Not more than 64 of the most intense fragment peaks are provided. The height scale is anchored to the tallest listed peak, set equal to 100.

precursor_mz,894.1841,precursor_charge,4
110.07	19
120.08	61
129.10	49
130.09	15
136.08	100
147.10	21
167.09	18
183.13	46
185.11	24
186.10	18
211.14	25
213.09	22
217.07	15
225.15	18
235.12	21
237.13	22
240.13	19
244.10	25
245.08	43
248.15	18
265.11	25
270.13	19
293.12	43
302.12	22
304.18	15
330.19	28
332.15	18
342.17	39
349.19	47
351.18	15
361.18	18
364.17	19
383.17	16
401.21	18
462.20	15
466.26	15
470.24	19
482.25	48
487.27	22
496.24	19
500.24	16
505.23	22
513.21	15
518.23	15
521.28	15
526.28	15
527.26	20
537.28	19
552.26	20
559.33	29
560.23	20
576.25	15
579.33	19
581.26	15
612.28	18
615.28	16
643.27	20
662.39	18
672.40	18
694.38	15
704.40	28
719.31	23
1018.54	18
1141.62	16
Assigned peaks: y3 +MAK at 349.19; y5 +PL at 559.33; y6 +L at 672.40; b2 +YE at 293.12; y1-H2O at 129.10; a2 at 265.11; imm H at 110.07; imm F at 120.08; imm Y at 136.08
Candidate: YEALKDHPLFQGMTYADDEATFTEKLPLMAK, possible
Precursor neutral mass: 3572.707 Da

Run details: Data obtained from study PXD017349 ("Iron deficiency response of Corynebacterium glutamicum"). Derived from Corynebacterium glutamicum ATCC 13032. The study examines how the soil bacterium Corynebacterium glutamicum adjusts its proteome to iron limitation during growth in glucose minimal medium. Wild-type cells were grown with regular (36 µM) or low (1 µM) iron in biological triplicates, with technical replicates, and harvested in late exponential phase. They were analysed by shotgun nanoLC-MS/MS and SWATH-MS quantification. Sample details: strain: ATCC 13032; genotype: wild type; material: cells; medium: glucose minimal medium; time: late exponential phase; treatment: regular iron; dose: 36 µM iron. For digestion, trypsin was used. Acquisition was done on TripleTOF 6600.